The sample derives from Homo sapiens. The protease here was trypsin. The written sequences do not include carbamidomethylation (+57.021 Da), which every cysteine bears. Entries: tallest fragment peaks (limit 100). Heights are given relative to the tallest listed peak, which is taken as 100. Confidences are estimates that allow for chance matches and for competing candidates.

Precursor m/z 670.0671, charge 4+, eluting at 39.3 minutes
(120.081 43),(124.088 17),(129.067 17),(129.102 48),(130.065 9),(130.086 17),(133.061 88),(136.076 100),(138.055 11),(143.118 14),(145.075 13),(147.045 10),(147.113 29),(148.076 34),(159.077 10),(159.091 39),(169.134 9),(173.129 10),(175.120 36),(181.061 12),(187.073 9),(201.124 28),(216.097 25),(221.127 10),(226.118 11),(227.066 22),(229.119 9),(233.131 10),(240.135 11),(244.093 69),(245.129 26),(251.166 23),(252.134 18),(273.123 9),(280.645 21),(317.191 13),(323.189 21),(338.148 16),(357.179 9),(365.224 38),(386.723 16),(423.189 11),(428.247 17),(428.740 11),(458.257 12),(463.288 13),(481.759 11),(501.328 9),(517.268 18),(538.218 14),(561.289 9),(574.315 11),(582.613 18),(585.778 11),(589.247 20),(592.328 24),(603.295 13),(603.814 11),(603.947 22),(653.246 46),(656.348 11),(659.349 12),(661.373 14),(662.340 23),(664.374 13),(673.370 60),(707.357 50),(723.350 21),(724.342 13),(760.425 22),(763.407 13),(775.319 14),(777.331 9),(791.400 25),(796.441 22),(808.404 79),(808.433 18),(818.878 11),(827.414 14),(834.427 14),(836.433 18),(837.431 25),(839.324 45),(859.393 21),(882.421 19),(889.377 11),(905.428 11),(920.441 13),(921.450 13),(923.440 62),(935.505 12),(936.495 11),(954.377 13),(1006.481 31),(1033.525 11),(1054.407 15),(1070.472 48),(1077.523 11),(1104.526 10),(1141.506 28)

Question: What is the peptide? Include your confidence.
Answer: DQLEAHIQAAQAM[Oxidation]LAM[Oxidation]DTDETSKK (confident, 99%)

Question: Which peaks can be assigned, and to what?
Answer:
* 808.40 = y7
* 244.09 = b2
* 923.44 = y8
* 707.36 = y6
* 1070.47 = y9
* 129.10 = y1-H2O
* 1006.48 = b9
* 147.11 = y1
* 1141.51 = y10
* 216.10 = a2
* 592.33 = y5
* 227.07 = b2-NH3
* 130.09 = y1-NH3
* 338.15 = int(EAH)
* 603.30 = b11²⁺
* 463.29 = y4
* 574.32 = y5-H2O
* 1077.52 = b10
* 905.43 = y8-H2O
* 357.18 = b3

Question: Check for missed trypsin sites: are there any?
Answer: 1, on the C-terminal side of K23.

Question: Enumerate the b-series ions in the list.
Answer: b2, b3, b9, b10 and b11.